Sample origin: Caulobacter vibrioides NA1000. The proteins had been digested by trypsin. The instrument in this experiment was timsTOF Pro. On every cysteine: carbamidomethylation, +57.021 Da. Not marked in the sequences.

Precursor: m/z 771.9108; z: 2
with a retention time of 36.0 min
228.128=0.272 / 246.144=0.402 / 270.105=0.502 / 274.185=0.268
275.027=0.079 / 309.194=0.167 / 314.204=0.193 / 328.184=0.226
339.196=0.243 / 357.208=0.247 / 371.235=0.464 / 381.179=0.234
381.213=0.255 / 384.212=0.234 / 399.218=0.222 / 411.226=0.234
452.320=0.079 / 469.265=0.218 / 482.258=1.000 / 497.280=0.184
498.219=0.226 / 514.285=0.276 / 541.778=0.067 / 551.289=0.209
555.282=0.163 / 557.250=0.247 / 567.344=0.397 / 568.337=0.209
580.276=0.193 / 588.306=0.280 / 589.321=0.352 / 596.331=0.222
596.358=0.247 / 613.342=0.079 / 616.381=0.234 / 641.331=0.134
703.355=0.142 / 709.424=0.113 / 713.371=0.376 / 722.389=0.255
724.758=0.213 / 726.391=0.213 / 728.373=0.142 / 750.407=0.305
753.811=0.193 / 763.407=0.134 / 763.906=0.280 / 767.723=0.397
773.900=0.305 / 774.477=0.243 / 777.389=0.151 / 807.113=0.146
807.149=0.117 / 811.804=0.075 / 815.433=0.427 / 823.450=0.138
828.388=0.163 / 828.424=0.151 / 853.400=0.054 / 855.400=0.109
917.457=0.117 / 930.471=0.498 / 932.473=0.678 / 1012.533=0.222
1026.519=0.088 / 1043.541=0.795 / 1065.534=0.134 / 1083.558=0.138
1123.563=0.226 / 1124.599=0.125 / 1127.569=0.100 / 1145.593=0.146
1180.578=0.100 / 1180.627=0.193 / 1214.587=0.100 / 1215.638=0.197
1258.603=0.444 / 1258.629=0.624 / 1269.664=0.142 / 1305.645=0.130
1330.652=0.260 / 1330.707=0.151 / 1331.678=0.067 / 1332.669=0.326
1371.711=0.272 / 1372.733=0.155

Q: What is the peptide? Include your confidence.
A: VLDATIDLNQADVR
Conf.: 99%
Lower-ranked matches: none found

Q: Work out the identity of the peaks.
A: y2 at 274.185; y5 at 588.306; y7 at 815.433; y8 at 930.471; y9 at 1043.541; y11 at 1215.638; y12 at 1330.652; b3 at 328.184; b4 at 399.218; b6 at 613.342; b7 at 728.373; b10 at 1083.558; y9-17 at 1026.519; y10-17 at 1127.569; y13-18^2 at 713.371; b4-18 at 381.213; b5-18 at 482.258; b8-18 at 823.450; b10-18 at 1065.534; precursor-17^2 at 763.407

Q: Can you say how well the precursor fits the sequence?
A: Theory gives m/z 771.9097; the error is then +1.4 ppm.